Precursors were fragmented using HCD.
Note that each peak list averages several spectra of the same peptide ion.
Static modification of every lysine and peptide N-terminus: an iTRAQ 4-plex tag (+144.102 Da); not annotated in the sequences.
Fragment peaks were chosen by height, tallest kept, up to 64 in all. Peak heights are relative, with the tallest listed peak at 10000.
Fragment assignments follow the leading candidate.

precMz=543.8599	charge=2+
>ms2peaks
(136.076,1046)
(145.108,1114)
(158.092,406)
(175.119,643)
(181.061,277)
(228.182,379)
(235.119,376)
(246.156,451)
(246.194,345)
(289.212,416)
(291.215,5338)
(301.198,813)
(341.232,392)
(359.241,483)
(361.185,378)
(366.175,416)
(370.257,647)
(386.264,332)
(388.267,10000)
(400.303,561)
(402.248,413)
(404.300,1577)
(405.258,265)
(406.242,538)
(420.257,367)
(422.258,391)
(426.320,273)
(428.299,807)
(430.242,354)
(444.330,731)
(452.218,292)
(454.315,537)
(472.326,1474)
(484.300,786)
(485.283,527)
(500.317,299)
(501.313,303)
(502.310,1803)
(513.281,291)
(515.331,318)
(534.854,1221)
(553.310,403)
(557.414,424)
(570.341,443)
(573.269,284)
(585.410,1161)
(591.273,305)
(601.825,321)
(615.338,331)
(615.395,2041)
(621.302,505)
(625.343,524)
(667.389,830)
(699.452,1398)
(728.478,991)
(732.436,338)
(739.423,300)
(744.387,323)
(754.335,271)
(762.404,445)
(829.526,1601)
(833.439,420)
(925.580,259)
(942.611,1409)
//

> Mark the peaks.
y1 at 291.215, y2 at 388.267, y3 at 502.310, y4 at 615.395, y5 at 728.478, y6 at 829.526, b2 at 359.241, b3 at 472.326, b4 at 585.410, b5 at 699.452, y2-18 at 370.257, y3-18 at 484.300, y3-17 at 485.283, b2-18 at 341.232, b3-18 at 454.315, a3 at 444.330, a4 at 557.414, precursor-18(2+) at 534.854, cleaved tag at 145.108

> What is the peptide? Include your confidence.
- LTLLNPK [99%]

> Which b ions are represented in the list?
b2, b3, b4 and b5.

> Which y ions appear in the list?
y1, y2, y3, y4, y5 and y6.

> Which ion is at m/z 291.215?
The ion y1 accounts for m/z 291.215: the last residue (K), charge 1+.